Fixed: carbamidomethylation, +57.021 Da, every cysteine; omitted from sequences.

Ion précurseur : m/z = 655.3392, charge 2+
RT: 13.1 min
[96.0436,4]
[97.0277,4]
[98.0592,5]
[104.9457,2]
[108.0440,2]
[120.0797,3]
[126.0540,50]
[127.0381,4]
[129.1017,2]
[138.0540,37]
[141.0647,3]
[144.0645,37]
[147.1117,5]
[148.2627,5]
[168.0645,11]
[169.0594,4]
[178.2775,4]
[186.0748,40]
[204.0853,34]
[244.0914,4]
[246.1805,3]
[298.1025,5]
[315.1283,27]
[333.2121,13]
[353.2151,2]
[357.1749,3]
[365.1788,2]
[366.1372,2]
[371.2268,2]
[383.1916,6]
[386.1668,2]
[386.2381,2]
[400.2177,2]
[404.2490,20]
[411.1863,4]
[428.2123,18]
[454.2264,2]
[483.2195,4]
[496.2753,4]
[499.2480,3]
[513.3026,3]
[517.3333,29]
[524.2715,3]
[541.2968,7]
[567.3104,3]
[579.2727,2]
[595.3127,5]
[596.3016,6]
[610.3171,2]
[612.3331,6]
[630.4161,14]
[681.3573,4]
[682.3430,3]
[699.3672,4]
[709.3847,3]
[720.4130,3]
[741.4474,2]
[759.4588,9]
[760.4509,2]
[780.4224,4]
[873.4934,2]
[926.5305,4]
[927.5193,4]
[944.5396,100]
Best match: ANEILAS[Glycan:O-HexNAc1Hex1]VK
Conf.: fairly confident, 90%
Monoisotopic mass: 1308.6660 Da
Precursor mass error: -1.7 ppm
Share of listed intensity explained: 78%
Cleavages seen: 8 of 8
Peak annotations:
* 147.1117 = y1+ +K
* 246.1805 = y2+ +V
* 333.2121 = y3+ +S
* 404.2490 = y4+ +A
* 517.3333 = y5+ +L
* 630.4161 = y6+ +I
* 759.4588 = y7+ +E
* 873.4934 = y8+ +N
* 315.1283 = b3+ +ANE
* 428.2123 = b4+ +I
* 541.2968 = b5+ +L
* 612.3331 = b6+ +A
* 699.3672 = b7+ +S
* 129.1017 = y1-H2O+
* 386.2381 = y4-H2O+
* 741.4474 = y7-H2O+
* 371.2268 = y7-H2O++
* 169.0594 = b2-NH3+
* 298.1025 = b3-NH3+
* 411.1863 = b4-NH3+
* 524.2715 = b5-NH3+
* 595.3127 = b6-NH3+
* 681.3573 = b7-H2O+
* 682.3430 = b7-NH3+
* 780.4224 = b8-H2O+
* 400.2177 = a4+
* 513.3026 = a5+
* 138.0540 = HexNAc fragment
* 144.0645 = HexNAc fragment
* 168.0645 = HexNAc-2H2O
* 186.0748 = HexNAc-H2O
* 204.0853 = HexNAc
* 366.1372 = HexHexNAc
* 944.5396 = Y0+
* 244.0914 = int NE
* 357.1749 = int NEI

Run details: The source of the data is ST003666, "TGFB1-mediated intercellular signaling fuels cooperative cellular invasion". Source organism: Homo sapiens. Sample details: material: conditioned medium; strain: leader subpopulation. The peptides result from digestion with trypsin. How were the spectra acquired? On Thermo Orbitrap Fusion Lumos Tribrid, using HCD.